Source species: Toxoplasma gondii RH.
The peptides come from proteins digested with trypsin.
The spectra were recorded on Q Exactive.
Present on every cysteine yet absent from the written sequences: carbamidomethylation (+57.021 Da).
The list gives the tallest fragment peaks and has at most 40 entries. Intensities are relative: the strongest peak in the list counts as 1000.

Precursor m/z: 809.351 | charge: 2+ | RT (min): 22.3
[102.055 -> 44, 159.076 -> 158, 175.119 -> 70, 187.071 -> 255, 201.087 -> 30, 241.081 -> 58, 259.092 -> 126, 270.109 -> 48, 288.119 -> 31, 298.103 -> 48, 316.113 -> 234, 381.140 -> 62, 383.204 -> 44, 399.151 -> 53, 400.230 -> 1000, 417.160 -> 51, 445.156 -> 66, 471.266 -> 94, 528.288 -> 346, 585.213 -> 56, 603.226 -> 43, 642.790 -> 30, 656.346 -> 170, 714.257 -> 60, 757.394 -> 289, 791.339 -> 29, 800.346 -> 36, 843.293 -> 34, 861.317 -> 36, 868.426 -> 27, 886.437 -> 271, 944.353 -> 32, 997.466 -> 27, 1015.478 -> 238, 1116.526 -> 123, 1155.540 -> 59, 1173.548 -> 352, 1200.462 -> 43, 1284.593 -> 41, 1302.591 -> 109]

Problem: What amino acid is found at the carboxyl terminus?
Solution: The residue is arginine (R).

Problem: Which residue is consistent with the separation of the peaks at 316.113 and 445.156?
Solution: The residue matching the gap of 129.043 is glutamate (E), residue mass 129.043.

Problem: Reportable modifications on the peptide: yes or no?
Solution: No, none.

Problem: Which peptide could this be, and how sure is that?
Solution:
- DAEEGTEETQGAPGAR 0.99

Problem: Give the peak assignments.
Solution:
* 102.055 = imm. E
* 159.076 = a2
* 175.119 = y1
* 187.071 = b2
* 201.087 = int AE
* 241.081 = int EE-H2O
* 259.092 = int EE
* 288.119 = a3
* 298.103 = b3-H2O
* 316.113 = b3
* 383.204 = y4-NH3
* 400.230 = y4
* 417.160 = a4
* 445.156 = b4
* 471.266 = y5
* 528.288 = y6
* 585.213 = b6-H2O
* 603.226 = b6
* 642.790 = y13-H2O 2+
* 656.346 = y7
* 714.257 = b7-H2O
* 757.394 = y8
* 800.346 = precursor-H2O 2+
* 843.293 = b8-H2O
* 861.317 = b8
* 868.426 = y9-H2O
* 886.437 = y9
* 944.353 = b9-H2O
* 997.466 = y10-H2O
* 1015.478 = y10
* 1116.526 = y11
* 1155.540 = y12-H2O
* 1173.548 = y12
* 1200.462 = b12-H2O
* 1302.591 = y13

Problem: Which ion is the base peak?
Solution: Ion y4 is the peak at m/z 400.230: the last 4 residues (PGAR), charge 1+.